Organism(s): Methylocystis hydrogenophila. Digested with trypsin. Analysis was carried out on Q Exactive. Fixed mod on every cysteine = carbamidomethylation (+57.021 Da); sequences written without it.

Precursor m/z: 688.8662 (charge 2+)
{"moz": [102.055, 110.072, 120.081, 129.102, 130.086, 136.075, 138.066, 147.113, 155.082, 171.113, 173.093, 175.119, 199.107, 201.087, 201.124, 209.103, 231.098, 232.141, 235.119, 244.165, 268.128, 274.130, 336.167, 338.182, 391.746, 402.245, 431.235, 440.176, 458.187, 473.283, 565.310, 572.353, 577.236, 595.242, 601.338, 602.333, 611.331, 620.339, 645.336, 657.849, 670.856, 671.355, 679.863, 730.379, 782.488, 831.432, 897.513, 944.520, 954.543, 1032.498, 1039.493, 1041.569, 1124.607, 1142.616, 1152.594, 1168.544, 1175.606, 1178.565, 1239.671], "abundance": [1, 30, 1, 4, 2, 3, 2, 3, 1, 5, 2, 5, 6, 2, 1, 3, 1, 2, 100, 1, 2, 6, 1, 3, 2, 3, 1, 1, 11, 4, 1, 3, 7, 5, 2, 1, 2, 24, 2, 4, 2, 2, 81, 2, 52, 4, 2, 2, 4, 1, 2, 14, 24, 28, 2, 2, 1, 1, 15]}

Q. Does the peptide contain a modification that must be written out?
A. No, nothing to report.

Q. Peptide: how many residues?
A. 14 amino acid residues.

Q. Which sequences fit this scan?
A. HPTSGDPIVAGIGR (confident)

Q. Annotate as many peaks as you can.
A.
Imm-H	110.072
internal-VA	171.113
y(1)+	175.119
internal-PT	199.107
y(2)+	232.141
b(2)+	235.119
b(3)+	336.167
y(8)++	391.746
y(4)+	402.245
internal-PTSGD	458.187
y(5)+	473.283
y(6)+	572.353
b(6)-H2O+	577.236
b(6)+	595.242
y(13)-H2O++	611.331
y(13)++	620.339
precursor-H2O++	679.863
y(8)+	782.488
y(9)+	897.513
y(10)+	954.543
y(11)+	1041.569
y(12)-H2O+	1124.607
y(12)+	1142.616
y(13)+	1239.671

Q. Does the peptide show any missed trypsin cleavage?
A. No missed cleavages.

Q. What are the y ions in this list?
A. y1, y2, y4, y5, y6, y8, y9, y10, y11, y12 and y13.

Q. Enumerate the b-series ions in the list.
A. b2, b3 and b6.

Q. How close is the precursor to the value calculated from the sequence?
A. Since the calculated m/z is 688.8677, the error works out to -2.2 ppm.